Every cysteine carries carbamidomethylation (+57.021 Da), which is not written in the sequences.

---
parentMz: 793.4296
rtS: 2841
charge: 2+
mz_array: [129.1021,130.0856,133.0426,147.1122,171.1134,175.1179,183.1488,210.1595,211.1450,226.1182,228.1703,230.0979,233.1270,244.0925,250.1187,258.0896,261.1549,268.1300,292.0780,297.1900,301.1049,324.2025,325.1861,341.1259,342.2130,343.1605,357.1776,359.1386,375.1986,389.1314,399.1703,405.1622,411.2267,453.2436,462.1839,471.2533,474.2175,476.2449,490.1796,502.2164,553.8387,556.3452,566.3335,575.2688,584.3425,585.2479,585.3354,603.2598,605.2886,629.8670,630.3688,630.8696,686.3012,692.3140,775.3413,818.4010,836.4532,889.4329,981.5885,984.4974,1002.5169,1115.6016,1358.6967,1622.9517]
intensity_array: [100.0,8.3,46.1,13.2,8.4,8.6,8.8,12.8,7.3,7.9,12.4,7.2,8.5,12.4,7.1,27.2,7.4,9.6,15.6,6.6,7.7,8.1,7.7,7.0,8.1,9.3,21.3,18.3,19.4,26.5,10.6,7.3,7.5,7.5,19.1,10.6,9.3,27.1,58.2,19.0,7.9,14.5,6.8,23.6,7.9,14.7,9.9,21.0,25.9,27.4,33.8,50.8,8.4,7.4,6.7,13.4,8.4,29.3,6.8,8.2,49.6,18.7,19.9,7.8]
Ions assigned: [(129.1021, "y1-H2O+"), (1002.5169, "y10+"), (889.4329, "y9+"), (476.2449, "y5+"), (605.2886, "y6+"), (357.1776, "internal-NEI"), (1358.6967, "y13+"), (375.1986, "y4+"), (1115.6016, "y11+"), (556.3452, "a5+"), (818.4010, "y8+"), (147.1122, "y1+"), (210.1595, "b2-H2O+"), (228.1703, "b2+"), (471.2533, "b4+"), (343.1605, "internal-VNE"), (130.0856, "y1-NH3+"), (984.4974, "y10-H2O+"), (342.2130, "b3+"), (324.2025, "b3-H2O+"), (584.3425, "b5+"), (325.1861, "b3-NH3+"), (453.2436, "b4-H2O+"), (261.1549, "y2+"), (211.1450, "b2-NH3+"), (566.3335, "b5-H2O+")]
Assignment: KVNEILANVETGGNK
Match probability: 99%
Molecular formula: C67H116N20O24
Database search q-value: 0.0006
Neutral mass: 1584.845 Da
Stretches of unproven order: K1-V2, N8-V9

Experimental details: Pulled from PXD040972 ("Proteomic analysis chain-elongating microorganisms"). Experimental condition: organism: Clostridium kluyveri-dominated enrichment culture; material: cell pellet; medium: mineral medium. Enzymatic digestion was performed using trypsin. MS/MS on Q Exactive, fragmentation by HCD.